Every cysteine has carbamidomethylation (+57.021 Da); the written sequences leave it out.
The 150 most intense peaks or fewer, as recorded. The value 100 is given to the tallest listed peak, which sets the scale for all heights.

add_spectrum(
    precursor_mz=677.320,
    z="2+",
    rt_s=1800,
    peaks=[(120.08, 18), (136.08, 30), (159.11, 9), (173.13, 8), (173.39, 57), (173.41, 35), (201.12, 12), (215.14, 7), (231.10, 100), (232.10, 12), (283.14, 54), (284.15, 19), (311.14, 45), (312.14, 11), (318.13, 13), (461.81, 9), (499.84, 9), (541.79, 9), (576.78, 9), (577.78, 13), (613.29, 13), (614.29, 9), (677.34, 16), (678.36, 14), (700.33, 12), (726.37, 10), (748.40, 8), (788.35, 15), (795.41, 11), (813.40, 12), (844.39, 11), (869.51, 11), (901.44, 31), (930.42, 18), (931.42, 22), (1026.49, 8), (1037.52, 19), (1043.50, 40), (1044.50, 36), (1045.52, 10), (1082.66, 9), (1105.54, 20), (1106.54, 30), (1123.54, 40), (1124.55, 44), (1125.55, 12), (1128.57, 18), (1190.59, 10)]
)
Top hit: YFLSSTHSLSPD - 0.70
Measured neutral mass: 1352.625 Da
Fragment annotation:
imm(F) 120.08
imm(Y) 136.08
internal-LS-CO 173.13
internal-LS 201.12
y2 231.10
y2 iso1 232.10
a2 283.14
a2 iso1 284.15
b2 311.14
b2 iso1 312.14
y3 318.13
y9 930.42
y10 1043.50
y10 iso1 1044.50
b10-H2O 1105.54
b10 1123.54
b10 iso1 1124.55
b10 iso2 1125.55

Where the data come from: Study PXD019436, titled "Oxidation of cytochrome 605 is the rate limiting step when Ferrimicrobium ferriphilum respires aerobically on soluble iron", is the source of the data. Organism of origin: Ferrimicrobium acidiphilum DSM 19497. Sample details: run type: fraction series; strain: DSM 19497; material: cells; fraction: basic reverse phase fraction 11. The protein sample was treated with trypsin for digestion. The measurements used Orbitrap Fusion as the mass spectrometer and HCD for fragmentation.